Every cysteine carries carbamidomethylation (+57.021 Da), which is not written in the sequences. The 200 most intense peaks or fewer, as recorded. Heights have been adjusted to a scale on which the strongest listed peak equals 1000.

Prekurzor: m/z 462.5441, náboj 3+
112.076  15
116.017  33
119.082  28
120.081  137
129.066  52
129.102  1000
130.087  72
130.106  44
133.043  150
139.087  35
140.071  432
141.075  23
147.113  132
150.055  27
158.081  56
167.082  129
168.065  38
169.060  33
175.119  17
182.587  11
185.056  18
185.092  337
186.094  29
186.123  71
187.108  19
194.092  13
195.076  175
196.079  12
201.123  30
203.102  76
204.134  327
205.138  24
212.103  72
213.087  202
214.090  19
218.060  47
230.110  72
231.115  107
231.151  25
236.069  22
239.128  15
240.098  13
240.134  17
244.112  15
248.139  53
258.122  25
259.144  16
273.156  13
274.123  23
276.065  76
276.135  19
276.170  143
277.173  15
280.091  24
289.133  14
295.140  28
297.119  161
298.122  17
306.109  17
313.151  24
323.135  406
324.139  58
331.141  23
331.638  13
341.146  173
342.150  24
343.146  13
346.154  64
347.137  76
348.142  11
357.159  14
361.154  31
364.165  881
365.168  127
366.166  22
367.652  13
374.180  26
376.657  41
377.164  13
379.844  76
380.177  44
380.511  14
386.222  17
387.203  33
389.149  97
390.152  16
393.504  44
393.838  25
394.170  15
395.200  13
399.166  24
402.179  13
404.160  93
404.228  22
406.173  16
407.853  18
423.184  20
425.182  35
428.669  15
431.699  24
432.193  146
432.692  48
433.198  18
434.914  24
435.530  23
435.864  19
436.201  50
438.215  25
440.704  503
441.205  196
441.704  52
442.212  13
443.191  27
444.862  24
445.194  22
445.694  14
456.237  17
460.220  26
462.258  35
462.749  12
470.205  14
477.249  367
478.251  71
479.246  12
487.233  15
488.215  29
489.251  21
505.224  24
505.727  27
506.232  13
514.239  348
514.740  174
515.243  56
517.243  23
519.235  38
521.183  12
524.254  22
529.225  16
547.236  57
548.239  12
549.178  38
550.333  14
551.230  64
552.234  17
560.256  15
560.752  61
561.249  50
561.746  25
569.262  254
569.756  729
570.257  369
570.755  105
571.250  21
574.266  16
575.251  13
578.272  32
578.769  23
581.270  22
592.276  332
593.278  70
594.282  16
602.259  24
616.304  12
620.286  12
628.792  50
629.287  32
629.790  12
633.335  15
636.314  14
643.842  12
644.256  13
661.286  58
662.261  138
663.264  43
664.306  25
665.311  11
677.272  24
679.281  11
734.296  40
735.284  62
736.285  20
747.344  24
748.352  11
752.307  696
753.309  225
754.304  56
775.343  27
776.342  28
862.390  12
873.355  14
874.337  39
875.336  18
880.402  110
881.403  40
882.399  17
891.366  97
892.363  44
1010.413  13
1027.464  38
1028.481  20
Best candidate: ETQFKCDICGK 0.99
Formula: C57H92N16O20S2
Mass error: -0.8 ppm
Bond coverage: 10 of 10
Peak assignments: 147.113 -> y1, 204.134 -> y2, 364.165 -> y3, 182.587 -> y3++, 477.249 -> y4, 239.128 -> y4++, 592.276 -> y5, 752.307 -> y6, 376.657 -> y6++, 880.402 -> y7, 440.704 -> y7++, 1027.464 -> y8, 514.239 -> y8++, 578.272 -> y9++, 628.792 -> y10++, 129.102 -> y1-H2O, 130.087 -> y1-NH3, 186.123 -> y2-H2O, 187.108 -> y2-NH3, 346.154 -> y3-H2O, 347.137 -> y3-NH3, 460.220 -> y4-NH3, 574.266 -> y5-H2O, 575.251 -> y5-NH3, 734.296 -> y6-H2O, 735.284 -> y6-NH3, 367.652 -> y6-H2O++, 862.390 -> y7-H2O, 431.699 -> y7-H2O++, 432.193 -> y7-NH3++, 505.727 -> y8-NH3++, 569.262 -> y9-H2O++, 569.756 -> y9-NH3++, 213.087 -> b2-H2O, 341.146 -> b3-H2O, 488.215 -> b4-H2O, 616.304 -> b5-H2O, 776.342 -> b6-H2O, 891.366 -> b7-H2O, 203.102 -> a2, 218.060 -> int CG, 248.139 -> int QF-CO, 274.123 -> int IC, 276.065 -> int CD, 276.135 -> int QF, 276.170 -> int FK, 289.133 -> int KC, 331.141 -> int ICG, 389.149 -> int CDI, 404.160 -> int KCD, 404.228 -> int QFK, 436.201 -> int FKC, 517.243 -> int KCDI, 549.178 -> int CDIC, 551.230 -> int FKCD, 120.081 -> Imm-F, 133.043 -> Imm-C(cam), 130.106 -> y1-H2O iso1, 205.138 -> y2 iso1, 214.090 -> b2-H2O iso1, 277.173 -> int FK iso1, 342.150 -> b3-H2O iso1, 348.142 -> y3-NH3 iso1, 365.168 -> y3 iso1, 390.152 -> int CDI iso1, 432.692 -> y7-NH3++ iso1, 433.198 -> y7-NH3++ iso2, 441.205 -> y7++ iso1, 441.704 -> y7++ iso2, 478.251 -> y4 iso1, 506.232 -> y8-NH3++ iso1, 514.740 -> y8++ iso1, 515.243 -> y8++ iso2, 552.234 -> int FKCD iso1, 570.257 -> y9-NH3++ iso1, 570.755 -> y9-NH3++ iso2, 578.769 -> y9++ iso1, 593.278 -> y5 iso1, 594.282 -> y5 iso2, 736.285 -> y6-NH3 iso1, 753.309 -> y6 iso1, 881.403 -> y7 iso1, 882.399 -> y7 iso2, 892.363 -> b7-H2O iso1

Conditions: Precursors were fragmented using HCD. These are synthetic peptides, not a digest.